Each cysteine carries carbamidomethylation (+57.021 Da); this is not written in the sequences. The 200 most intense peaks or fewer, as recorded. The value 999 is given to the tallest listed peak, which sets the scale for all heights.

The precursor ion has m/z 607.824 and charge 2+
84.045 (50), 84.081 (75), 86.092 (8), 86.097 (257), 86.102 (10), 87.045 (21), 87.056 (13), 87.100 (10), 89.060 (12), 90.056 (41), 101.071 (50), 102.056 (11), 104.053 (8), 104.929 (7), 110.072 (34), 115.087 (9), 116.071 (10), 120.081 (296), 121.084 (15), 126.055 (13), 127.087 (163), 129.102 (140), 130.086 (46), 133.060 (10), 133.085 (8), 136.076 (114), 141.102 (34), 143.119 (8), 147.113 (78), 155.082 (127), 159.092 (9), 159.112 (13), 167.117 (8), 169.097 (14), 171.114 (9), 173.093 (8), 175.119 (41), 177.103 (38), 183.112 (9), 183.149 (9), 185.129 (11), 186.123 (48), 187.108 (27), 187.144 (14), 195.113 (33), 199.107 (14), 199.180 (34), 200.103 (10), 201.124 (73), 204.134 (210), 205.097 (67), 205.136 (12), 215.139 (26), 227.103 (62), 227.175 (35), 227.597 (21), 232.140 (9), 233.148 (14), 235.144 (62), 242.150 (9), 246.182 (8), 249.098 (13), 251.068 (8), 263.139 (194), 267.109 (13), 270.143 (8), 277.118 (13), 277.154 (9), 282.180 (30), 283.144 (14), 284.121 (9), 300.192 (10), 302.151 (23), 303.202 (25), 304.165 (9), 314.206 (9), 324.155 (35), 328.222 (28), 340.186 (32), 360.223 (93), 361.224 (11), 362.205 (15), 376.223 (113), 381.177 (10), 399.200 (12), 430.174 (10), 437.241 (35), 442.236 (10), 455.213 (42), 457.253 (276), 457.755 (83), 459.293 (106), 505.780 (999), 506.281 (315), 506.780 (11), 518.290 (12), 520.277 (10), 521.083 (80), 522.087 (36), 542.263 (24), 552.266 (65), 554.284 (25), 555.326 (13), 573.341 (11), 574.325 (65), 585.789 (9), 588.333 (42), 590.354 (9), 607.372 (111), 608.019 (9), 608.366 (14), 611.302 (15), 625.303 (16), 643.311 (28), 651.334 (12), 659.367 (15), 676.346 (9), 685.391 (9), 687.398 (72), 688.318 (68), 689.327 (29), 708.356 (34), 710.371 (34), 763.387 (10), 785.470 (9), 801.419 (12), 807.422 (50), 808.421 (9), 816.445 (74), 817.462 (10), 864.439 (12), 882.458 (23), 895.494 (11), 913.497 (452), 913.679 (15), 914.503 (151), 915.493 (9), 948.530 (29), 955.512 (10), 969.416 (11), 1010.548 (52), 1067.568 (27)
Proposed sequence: FGPPEIDVGVGK
How sure: very strong, 99%
Chemical formula: C56H87N13O17; Share of listed intensity explained: 69%; Bond coverage: 11 of 11; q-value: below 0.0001; Protein: Putative Flp pilus-assembly TadG-like N-terminal domain-containing protein (MXAN_4659, Q1D3E8); Protein positions: 396-407
Peaks accounted for:
84.045  imm. E-H2O
84.081  imm. K-NH3
86.097  imm. L/I
102.056  imm. E
120.081  imm. F
121.084  imm. F isotope
127.087  int GP-CO
129.102  y1-H2O
130.086  y1-NH3
147.113  y1
155.082  int GP
167.117  int PP-CO
177.103  a2
186.123  y2-H2O
187.108  y2-NH3
195.113  int PP
199.107  int PE-CO
204.134  y2
205.097  b2
205.136  y2 isotope
227.103  int PE
302.151  b3
303.202  y3
324.155  int PPE
340.186  int PEI
360.223  y4
361.224  y4 isotope
381.177  int GPPE
399.200  b4
437.241  int PPEI
455.213  int PEID
457.253  y9^2
457.755  y9^2 isotope
459.293  y5
505.780  y10^2
506.281  y10^2 isotope
506.780  y10^2 2nd isotope
552.266  int PPEID
554.284  int PEIDV
574.325  y6
611.302  int PEIDVG
651.334  int PPEIDV
687.398  y7
816.445  y8
895.494  y9-H2O
913.497  y9
914.503  y9 isotope
1010.548  y10
1067.568  y11

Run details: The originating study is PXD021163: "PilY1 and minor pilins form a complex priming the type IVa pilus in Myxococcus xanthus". Derived from Myxococcus xanthus DK 1622. Conditions of this sample: strain: DK1622 derivative. The digestion used trypsin. Tandem mass spectra were obtained on Q Exactive.